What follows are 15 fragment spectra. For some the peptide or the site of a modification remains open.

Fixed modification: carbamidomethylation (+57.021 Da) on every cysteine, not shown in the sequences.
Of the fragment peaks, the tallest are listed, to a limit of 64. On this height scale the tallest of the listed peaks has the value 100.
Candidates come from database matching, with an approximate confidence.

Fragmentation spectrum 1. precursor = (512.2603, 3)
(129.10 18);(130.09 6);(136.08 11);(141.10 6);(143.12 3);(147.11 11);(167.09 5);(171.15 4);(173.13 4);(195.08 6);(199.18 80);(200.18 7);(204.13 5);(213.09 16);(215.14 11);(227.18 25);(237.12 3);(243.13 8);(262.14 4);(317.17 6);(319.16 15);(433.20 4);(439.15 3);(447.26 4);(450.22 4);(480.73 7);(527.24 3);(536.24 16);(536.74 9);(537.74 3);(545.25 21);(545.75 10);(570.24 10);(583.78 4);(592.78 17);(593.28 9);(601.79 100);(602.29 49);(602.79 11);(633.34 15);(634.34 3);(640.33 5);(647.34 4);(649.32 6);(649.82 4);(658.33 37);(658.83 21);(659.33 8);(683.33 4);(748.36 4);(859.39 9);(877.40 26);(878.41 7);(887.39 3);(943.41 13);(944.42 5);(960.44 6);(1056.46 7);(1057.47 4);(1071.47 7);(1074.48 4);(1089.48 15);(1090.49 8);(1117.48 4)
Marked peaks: y1 +K at 147.11, y5 at 601.79, y6 +F at 748.36, y7 +E at 877.40, b5 at 658.33, y1-H2O at 129.10, y2-H2O at 243.13, y8-H3PO4^2+ at 480.73, b2-H2O at 199.18, b5-H2O at 640.33, y7 iso1 at 878.41
Peptide: N[+0.9840]TFLT[+79.9663]EFVKINK (45%); else N[+0.9840]T[+79.9663]FLTEFVKINK (30%); else NTFLT[+79.9663]EFVKINK as its M+1 isotope (20%)

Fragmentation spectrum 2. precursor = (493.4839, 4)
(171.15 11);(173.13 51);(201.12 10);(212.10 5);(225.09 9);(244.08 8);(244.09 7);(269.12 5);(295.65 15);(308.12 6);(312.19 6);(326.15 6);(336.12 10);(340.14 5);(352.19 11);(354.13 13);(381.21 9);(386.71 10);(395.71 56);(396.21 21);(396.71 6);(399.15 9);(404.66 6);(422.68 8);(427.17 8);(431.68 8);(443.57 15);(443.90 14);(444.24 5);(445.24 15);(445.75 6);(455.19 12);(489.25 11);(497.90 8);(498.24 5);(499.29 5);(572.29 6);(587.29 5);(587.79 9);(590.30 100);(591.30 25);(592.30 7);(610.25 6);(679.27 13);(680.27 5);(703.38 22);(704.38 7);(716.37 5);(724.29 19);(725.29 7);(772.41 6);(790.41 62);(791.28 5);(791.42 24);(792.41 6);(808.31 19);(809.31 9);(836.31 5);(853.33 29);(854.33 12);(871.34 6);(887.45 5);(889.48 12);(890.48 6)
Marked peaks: b4 at 590.30, b5 +I at 703.38, b6 +W at 889.48, b4-H2O at 572.29, b6-H2O at 871.34, b4 iso1 at 591.30, b5 iso1 at 704.38, b6 iso1 at 890.48
Peptide: T[+79.9663]QLS[+79.9663]IWENNHIIITK as its M+1 isotope (55%); else T[+79.9663]QLS[+79.9663]IWENN[+0.9840]HIIITK (20%); else T[+79.9663]QLS[+79.9663]IWEN[+0.9840]NHIIITK (10%); else T[+79.9663]Q[+0.9840]LS[+79.9663]IWENNHIIITK (5%)

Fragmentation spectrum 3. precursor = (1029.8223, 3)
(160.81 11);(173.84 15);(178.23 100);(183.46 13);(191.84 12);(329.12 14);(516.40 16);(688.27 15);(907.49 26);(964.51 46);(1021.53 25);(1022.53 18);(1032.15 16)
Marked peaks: nothing assigned
Peptide: no reliable match

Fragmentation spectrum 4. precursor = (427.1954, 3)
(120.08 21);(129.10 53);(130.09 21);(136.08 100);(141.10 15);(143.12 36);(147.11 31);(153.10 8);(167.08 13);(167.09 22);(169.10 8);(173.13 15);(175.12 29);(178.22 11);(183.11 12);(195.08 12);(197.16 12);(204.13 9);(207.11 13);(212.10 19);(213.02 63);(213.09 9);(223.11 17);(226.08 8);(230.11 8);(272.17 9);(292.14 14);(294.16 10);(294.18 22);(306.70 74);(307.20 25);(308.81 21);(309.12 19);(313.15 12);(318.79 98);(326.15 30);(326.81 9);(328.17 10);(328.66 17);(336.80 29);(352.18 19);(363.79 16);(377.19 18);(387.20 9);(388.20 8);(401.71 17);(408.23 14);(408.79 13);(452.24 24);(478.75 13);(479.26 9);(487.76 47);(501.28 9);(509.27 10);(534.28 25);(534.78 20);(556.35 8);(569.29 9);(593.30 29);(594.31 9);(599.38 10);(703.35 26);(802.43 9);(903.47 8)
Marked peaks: y1 +K at 147.11, y2 +C at 307.20, y4 +NI at 534.28, b2^2+ +RN at 136.08, b3 +T[+79.9663] at 452.24, b4-H3PO4 at 501.28, a1 or y1-H2O at 129.10, imm. F at 120.08
Peptide: RNT[+79.9663]FFNICK (98%)
Modifications: phosphorylation on T3
Error: +4.9 ppm
Stretches of unproven order: R1-N2, N6-I7

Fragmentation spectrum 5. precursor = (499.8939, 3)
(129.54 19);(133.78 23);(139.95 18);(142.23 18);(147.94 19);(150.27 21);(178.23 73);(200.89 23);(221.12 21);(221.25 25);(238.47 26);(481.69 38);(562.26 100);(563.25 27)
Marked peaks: nothing assigned
Peptide: no confident match

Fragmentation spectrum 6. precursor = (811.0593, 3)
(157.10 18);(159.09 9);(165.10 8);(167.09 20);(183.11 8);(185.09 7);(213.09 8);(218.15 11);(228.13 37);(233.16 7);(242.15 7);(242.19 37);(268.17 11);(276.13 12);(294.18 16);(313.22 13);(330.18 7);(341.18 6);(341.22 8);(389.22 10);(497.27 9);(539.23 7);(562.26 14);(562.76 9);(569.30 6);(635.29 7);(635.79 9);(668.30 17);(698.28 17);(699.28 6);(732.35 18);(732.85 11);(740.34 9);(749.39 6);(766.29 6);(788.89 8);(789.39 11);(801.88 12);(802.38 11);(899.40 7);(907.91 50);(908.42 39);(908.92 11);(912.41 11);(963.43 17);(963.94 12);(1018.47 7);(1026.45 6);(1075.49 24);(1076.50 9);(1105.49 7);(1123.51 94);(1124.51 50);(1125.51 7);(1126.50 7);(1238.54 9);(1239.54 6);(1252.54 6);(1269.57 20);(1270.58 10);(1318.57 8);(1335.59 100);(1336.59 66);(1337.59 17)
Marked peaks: nothing assigned
Peptide: unassigned

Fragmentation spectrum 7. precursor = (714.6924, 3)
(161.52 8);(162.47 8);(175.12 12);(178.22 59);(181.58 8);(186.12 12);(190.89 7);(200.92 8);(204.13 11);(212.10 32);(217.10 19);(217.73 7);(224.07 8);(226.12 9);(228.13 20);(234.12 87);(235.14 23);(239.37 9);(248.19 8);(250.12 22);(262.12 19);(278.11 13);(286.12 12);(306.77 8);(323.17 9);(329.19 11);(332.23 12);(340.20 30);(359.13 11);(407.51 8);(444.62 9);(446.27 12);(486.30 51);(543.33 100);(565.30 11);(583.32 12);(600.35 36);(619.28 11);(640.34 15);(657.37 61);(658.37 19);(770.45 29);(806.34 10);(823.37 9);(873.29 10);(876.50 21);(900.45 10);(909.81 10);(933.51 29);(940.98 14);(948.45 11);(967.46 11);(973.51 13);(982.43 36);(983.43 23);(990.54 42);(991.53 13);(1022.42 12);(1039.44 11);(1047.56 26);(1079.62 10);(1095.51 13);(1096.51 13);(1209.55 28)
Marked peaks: nothing assigned
Peptide: none found

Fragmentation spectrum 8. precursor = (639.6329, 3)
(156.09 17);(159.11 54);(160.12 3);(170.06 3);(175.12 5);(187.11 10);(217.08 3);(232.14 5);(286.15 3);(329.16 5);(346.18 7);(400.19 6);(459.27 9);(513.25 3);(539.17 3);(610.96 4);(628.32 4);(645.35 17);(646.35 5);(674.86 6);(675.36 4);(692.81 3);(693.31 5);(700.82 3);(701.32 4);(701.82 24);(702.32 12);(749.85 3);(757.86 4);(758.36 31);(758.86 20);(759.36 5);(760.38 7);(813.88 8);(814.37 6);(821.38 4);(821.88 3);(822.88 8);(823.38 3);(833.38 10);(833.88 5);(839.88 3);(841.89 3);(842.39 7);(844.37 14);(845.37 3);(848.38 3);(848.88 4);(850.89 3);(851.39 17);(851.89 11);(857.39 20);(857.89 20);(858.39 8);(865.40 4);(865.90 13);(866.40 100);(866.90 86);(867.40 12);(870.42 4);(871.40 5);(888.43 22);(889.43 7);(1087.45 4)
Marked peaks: nothing assigned
Peptide: no peptide assigned

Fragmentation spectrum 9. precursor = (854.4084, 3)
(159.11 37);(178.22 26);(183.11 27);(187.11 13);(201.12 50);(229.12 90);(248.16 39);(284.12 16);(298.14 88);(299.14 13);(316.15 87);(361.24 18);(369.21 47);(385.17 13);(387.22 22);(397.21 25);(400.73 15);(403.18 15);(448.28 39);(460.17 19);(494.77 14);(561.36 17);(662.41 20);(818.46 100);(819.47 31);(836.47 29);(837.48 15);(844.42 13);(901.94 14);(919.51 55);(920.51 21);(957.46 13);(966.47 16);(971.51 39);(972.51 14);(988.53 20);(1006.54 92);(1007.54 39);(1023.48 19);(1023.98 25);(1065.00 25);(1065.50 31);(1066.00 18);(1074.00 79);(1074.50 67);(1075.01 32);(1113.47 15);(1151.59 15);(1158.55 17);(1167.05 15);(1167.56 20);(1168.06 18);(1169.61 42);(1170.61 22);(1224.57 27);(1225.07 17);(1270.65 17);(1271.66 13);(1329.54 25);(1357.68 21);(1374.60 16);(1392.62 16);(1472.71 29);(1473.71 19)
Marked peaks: nothing assigned
Peptide: unassigned

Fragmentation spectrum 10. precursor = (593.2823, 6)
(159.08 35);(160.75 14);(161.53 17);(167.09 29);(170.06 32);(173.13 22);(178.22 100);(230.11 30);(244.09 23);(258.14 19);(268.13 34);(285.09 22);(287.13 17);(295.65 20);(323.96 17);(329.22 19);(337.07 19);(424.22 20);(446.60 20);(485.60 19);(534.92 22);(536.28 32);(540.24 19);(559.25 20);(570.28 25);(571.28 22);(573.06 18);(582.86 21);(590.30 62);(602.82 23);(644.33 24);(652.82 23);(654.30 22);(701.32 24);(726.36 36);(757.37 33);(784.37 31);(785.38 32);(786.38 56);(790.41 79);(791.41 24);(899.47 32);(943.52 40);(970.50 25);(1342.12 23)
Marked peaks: nothing assigned
Peptide: unassigned

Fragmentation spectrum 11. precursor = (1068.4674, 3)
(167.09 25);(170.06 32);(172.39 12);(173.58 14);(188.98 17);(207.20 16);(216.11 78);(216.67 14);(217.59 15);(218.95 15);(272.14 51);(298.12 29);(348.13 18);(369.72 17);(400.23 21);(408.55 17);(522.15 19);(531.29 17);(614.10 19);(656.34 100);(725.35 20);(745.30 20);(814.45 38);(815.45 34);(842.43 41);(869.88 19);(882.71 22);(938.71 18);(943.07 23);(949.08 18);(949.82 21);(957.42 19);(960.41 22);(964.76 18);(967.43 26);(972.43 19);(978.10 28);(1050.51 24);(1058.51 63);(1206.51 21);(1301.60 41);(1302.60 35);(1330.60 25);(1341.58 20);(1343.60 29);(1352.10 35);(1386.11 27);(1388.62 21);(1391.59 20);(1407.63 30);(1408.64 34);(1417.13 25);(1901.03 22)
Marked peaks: nothing assigned
Peptide: no reliable match

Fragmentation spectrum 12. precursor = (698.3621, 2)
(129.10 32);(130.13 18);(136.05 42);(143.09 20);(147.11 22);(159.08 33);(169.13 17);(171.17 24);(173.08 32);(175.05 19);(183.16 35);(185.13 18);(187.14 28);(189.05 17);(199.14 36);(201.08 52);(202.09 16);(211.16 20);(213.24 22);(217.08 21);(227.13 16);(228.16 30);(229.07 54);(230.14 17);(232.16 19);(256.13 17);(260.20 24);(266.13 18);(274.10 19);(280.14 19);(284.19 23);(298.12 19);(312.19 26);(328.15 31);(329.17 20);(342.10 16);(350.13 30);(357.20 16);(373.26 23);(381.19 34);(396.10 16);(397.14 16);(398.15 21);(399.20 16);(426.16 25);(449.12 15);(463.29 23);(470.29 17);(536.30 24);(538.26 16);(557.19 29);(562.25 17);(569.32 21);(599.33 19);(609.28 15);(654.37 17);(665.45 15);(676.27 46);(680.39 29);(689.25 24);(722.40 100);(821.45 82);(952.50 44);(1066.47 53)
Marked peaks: nothing assigned
Peptide: no confident match

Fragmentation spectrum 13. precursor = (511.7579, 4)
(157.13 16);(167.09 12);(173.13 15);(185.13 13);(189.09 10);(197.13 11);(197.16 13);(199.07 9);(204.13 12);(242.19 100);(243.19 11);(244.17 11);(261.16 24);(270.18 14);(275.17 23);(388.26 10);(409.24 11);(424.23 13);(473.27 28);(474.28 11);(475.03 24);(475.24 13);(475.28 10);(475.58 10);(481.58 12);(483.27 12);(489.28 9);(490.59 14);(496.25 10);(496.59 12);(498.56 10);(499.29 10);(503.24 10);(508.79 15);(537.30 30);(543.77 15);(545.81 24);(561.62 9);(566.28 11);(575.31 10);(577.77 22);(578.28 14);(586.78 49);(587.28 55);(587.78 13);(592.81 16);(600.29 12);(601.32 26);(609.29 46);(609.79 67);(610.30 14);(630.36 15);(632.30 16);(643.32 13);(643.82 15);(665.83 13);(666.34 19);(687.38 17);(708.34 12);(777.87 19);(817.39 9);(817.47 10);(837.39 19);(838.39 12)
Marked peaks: nothing assigned
Peptide: none found

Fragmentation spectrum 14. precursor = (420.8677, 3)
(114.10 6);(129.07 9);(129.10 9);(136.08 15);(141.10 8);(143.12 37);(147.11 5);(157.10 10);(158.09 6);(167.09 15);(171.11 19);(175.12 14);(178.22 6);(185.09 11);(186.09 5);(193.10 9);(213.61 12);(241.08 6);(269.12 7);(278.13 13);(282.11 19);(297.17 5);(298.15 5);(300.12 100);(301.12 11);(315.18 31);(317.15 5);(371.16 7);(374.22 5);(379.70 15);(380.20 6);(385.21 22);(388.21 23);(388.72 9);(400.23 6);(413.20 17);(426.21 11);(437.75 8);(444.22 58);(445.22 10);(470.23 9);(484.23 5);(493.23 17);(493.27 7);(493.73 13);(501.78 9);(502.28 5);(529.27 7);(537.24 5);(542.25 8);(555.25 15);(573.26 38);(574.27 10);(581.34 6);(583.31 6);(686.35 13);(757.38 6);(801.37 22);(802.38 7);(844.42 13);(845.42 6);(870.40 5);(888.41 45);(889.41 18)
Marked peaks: y1 +K at 147.11, b3 +LY[+79.9663]S at 444.22, b4 +E at 573.26, b6 +NN at 801.37, b7 +S at 888.41, y1-H2O at 129.10, b3-H2O at 426.21, b4-H2O at 555.25, b7-H2O at 870.40, b3 iso1 at 445.22, b4 iso1 at 574.27, b6 iso1 at 802.38, b7 iso1 at 889.41
Peptide: LY[+79.9663]SENNSIIK (70%); else LYSENNS[+79.9663]IIK (10%); else LYS[+79.9663]ENNSIIK (5%)

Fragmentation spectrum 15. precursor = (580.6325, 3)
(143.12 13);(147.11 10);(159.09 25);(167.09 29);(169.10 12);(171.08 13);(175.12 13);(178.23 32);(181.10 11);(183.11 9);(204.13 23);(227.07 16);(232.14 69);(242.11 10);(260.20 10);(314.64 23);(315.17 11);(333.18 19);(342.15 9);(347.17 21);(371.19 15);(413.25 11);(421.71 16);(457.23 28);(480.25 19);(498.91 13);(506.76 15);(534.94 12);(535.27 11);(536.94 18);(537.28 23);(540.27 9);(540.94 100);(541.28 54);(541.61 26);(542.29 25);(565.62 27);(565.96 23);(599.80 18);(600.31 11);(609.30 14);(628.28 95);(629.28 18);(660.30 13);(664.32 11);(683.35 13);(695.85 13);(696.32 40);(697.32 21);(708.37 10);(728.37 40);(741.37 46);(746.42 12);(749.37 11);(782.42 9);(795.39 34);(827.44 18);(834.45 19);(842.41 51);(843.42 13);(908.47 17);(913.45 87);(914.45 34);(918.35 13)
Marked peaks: y1 +K at 147.11, y2 +I at 260.20, y5 +ILN at 600.31, b5-H3PO4 at 541.28, b6-H3PO4 at 628.28, b7-H3PO4^2+ at 371.19, b9-H3PO4 at 913.45, b9-H3PO4^2+ at 457.23, b6-H3PO4 iso1 at 629.28, b9-H3PO4 iso1 at 914.45
Peptide: T[+79.9663]QTDLSIATEILNIK (70%); else TQTDLSIAT[+79.9663]EILNIK (25%)

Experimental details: The sample under study is from Plasmodium berghei anka. Formaldehyde-fixed parasites lysed in RIPA, anti-HA magnetic bead immunoprecipitation, on-bead urea reduction/alkylation and trypsin digestion, C18 desalting; nanoLC-ESI-MS/MS DDA on Q Exactive Plus or Orbitrap Fusion Lumos, 90 min C18 gradient. MS2 resolution: low (0.5 m/z tolerance).